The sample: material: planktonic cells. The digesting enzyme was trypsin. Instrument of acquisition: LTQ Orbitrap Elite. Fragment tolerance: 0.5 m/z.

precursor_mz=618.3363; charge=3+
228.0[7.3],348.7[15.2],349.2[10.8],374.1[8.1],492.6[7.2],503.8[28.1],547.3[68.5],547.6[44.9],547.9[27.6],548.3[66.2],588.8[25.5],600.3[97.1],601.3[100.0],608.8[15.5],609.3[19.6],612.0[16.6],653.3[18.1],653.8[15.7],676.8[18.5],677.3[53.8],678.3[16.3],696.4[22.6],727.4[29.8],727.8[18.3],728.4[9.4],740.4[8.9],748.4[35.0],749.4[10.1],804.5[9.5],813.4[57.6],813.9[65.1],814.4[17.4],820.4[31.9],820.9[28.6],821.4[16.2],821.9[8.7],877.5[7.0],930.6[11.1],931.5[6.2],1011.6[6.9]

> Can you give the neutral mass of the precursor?
Evaluating 3 × (m/z − 1.00728) gives 1851.987 Da.

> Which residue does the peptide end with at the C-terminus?
Arginine, symbol R.

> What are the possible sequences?
* VQSALHIEQVAEPYIR: 99%

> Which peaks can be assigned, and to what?
- 813.9: y_14 2+
- 677.3: y_5
- 748.4: y_6
- 503.8: b_9 2+
- 588.8: b_11 2+
- 609.3: y_10 2+
- 653.3: b_12 2+
- 678.3: y_5 iso1
- 804.5: y_14-H2O 2+
- 228.0: b_2
- 877.5: y_15 2+